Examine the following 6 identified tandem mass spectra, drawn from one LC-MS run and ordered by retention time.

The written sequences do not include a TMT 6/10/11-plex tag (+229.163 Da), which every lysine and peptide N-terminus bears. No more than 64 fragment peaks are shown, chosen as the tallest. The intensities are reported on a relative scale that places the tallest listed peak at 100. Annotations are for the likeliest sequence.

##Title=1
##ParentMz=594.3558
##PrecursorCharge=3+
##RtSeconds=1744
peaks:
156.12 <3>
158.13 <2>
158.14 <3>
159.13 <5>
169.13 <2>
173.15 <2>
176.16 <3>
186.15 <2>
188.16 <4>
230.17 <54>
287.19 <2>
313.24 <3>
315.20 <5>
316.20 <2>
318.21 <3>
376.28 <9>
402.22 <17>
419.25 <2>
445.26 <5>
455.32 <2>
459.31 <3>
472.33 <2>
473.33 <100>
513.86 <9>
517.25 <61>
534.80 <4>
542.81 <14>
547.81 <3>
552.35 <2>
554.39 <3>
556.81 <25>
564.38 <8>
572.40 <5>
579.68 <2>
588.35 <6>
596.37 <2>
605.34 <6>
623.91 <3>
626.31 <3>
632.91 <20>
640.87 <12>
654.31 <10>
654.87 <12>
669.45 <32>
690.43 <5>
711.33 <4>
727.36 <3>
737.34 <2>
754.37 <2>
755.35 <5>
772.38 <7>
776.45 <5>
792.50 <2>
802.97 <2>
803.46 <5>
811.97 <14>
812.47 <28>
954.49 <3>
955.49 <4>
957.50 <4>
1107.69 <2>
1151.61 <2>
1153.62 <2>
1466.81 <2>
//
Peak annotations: 473.33 y2 | 517.25 b3 | 230.17 cleaved tag | 669.45 y4 | 556.81 b6++ | 632.91 y7++ | 402.22 b2 | 654.87 b8++ | 654.31 b4 | 513.86 y5++ | 376.28 y1 | 564.38 y6++ | 588.35 p-H2O+++ | 605.34 b7++ | 755.35 b5 | 572.40 y3 | 690.43 y8++ | 626.31 a4 | 547.81 b6-H2O++ | 623.91 y7-H2O++ | 727.36 a5 | 554.39 y3-H2O | 459.31 int TK | 737.34 b5-H2O | 287.19 b1 | 455.32 y2-H2O | 596.37 int HTK
Possible identities:
1. GDDHTKPVPK (confidence 0.99)
PTMs: only the fixed ones

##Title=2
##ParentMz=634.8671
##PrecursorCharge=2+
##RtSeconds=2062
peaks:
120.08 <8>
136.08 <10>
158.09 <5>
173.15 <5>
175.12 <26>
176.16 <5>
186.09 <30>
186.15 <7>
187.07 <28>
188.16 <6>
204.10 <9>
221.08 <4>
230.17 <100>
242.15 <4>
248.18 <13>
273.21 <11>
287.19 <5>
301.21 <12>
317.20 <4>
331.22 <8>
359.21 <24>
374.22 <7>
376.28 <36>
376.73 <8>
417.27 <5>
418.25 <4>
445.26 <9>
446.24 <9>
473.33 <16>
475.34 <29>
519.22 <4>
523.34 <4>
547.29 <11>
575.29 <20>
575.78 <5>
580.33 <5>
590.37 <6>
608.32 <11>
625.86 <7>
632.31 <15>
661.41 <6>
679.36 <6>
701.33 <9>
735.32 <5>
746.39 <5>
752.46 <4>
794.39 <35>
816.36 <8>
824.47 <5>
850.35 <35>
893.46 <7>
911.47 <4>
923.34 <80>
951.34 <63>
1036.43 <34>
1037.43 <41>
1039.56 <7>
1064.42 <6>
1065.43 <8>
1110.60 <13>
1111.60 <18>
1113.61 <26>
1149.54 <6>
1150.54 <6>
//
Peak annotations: 230.17 cleaved tag | 376.28 y1 | 547.29 b3 | 120.08 imm F | 625.86 p-H2O++ | 893.46 b6 | 746.39 b5 | 317.20 b1 | 523.34 y2 | 418.25 b2
Possible identities:
1. STEAQFK (confidence 0.90)
PTMs: only the fixed ones

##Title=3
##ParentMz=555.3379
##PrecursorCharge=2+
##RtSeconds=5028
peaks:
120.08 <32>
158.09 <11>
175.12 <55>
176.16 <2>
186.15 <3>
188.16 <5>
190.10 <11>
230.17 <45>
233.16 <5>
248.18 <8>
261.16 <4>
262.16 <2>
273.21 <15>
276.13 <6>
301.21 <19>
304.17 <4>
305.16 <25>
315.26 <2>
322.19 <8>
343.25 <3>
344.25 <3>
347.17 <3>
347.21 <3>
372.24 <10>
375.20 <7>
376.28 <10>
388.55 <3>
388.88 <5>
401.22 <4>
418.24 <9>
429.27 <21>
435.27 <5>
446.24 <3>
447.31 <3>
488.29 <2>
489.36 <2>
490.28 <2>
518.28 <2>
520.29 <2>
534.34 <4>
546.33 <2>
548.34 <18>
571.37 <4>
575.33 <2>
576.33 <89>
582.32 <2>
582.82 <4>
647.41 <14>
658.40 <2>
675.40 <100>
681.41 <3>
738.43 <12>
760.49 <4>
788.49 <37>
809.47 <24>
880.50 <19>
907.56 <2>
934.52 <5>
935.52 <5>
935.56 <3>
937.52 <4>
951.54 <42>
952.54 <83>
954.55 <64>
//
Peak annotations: 675.40 b5 | 576.33 b4 | 175.12 y1 | 230.17 cleaved tag | 788.49 b6 | 120.08 imm F | 305.16 y2-NH3 | 809.47 y7 | 429.27 b3 | 301.21 b1 | 548.34 a4 | 273.21 a1 | 647.41 a5 | 738.43 y6 | 158.09 y1-NH3 | 372.24 b2 | 418.24 y3-NH3 | 322.19 y2 | 375.20 int AGFV | 276.13 int AGF | 435.27 y3 | 233.16 int IF-CO | 304.17 int GFV | 760.49 a6 | 534.34 y4 | 261.16 int IF | 344.25 a2 | 935.56 b7 | 681.41 y5 | 907.56 a7 | 546.33 p-H2O++
Possible identities:
1. AAGFVIFR (confidence 0.99)
PTMs: only the fixed ones

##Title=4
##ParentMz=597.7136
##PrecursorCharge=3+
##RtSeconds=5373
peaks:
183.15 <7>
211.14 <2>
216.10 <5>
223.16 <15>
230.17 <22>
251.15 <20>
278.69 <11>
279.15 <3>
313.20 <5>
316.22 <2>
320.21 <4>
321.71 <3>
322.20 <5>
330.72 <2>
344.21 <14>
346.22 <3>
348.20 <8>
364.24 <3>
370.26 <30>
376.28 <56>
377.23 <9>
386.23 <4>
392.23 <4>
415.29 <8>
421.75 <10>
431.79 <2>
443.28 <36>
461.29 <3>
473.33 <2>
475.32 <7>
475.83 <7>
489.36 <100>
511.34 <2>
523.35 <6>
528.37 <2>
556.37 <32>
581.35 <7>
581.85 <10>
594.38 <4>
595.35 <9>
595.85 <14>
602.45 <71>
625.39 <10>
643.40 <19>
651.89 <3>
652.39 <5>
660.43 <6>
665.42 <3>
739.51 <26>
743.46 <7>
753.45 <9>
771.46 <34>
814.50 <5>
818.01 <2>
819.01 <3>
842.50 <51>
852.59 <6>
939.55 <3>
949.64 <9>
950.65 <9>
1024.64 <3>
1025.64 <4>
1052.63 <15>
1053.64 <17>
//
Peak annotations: 489.36 y2 | 602.45 y3 | 376.28 y1 | 842.50 b6 | 443.28 b2 | 771.46 b5 | 556.37 b3 | 370.26 y4++ | 739.51 y4 | 230.17 cleaved tag | 251.15 int LH | 643.40 b4 | 1053.64 b8 isotope | 223.16 int LH-CO | 1052.63 b8 | 344.21 b1 | 625.39 b4-H2O | 595.35 b9++ | 753.45 b5-H2O | 950.65 y6 isotope | 949.64 y6 | 348.20 int PLH | 415.29 a2 | 475.83 y6++ isotope | 743.46 a5 | 183.15 int PL-CO | 475.32 y6++ | 852.59 y5 | 216.10 int SQ | 814.50 a6 | 1025.64 a8 isotope | 1024.64 a8 | 939.55 b7 | 461.29 int PLHL | 364.24 int LHL | 651.89 b10++ | 211.14 int PL | 316.22 a1 | 528.37 a3
Possible identities:
1. NVLSQAPLHLLK (confidence 0.99)
PTMs: only the fixed ones

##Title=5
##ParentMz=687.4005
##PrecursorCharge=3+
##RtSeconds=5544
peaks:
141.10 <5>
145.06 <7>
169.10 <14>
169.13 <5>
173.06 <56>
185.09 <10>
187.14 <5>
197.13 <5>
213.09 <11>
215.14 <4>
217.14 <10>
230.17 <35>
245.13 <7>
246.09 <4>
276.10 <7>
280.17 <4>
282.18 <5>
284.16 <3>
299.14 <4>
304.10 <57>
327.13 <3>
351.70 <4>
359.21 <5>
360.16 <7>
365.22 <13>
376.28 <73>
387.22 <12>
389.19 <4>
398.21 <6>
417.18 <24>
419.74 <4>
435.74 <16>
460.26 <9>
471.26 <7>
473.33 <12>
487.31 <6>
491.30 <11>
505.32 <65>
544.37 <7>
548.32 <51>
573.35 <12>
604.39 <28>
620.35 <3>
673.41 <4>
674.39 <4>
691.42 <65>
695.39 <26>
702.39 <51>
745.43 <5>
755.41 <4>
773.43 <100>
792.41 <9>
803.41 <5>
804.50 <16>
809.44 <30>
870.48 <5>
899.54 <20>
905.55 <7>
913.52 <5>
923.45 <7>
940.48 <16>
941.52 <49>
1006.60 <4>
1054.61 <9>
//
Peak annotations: 773.43 b5 | 376.28 y1 | 505.32 y2 | 691.42 y4 | 702.39 b4 | 941.52 b7 | 230.17 cleaved tag | 604.39 y3 | 804.50 y5 | 169.10 int AP | 573.35 b3 | 1054.61 b8 | 460.26 b2 | 905.55 y6 | 487.31 y2-H2O | 141.10 int AP-CO | 913.52 a7 | 187.14 int TI-CO | 282.18 int PAL | 359.21 b1 | 870.48 b6 | 197.13 int TI-H2O | 745.43 a5 | 1006.60 y7 | 215.14 int TI | 673.41 y4-H2O | 755.41 b5-H2O | 674.39 y4-NH3
Possible identities:
1. ETIEAPALTTLSVEK (confidence 0.99)
PTMs: only the fixed ones

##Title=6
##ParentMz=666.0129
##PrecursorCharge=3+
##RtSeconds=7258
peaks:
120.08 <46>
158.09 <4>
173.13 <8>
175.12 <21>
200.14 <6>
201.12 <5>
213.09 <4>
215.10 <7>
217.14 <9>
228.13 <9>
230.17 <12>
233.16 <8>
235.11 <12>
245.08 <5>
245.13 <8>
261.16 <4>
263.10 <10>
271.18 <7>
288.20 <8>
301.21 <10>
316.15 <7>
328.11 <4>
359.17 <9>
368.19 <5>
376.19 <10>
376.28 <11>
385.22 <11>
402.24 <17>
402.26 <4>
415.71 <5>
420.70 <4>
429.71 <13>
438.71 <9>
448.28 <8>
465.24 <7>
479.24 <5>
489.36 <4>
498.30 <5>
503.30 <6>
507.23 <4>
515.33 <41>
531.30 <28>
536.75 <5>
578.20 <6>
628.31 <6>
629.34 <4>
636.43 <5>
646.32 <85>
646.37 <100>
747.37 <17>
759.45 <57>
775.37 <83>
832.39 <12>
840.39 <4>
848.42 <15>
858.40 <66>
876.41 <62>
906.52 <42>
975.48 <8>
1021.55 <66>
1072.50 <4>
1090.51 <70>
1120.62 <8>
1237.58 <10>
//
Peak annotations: 646.37 y5 | 646.32 b4 | 775.37 b5 | 1090.51 b8 | 858.40 b6-H2O | 1021.55 y8 | 876.41 b6 | 759.45 y6 | 120.08 imm F | 906.52 y7 | 515.33 y4 | 531.30 b3 | 175.12 y1 | 747.37 a5 | 402.24 y3 | 848.42 y14++ | 230.17 cleaved tag | 235.11 int DF-CO | 385.22 y3-NH3 | 376.19 int DFI | 301.21 b1 | 263.10 int DF | 1237.58 b9 | 217.14 int IM-CO | 359.17 int MLN | 228.13 int LN | 288.20 y2 | 173.13 int TV-CO | 1120.62 y9 | 233.16 int FI-CO | 245.13 int IM | 975.48 b7 | 316.15 int TVD | 271.18 y2-NH3 | 215.10 int VD | 200.14 int LN-CO | 628.31 b4-H2O | 503.30 a3 | 498.30 y4-NH3 | 201.12 int TV | 245.08 int ED | 629.34 y5-NH3 | 261.16 int FI | 158.09 y1-NH3 | 1072.50 b8-H2O | 402.26 b2 | 507.23 int DFIM
Possible identities:
1. ATEDETVDFIMLNLR (confidence 0.99)
PTMs: only the fixed ones

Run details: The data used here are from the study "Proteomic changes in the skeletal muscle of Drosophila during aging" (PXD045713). Sample source (organism): Drosophila melanogaster. The sample: run type: fraction series; strain: w1118; material: thorax (skeletal muscle), male; mixed conditions: age 1 week and 8 weeks; fraction: 14. Protease for the digest: trypsin. MS2 spectra: HCD, acquired on Orbitrap Fusion.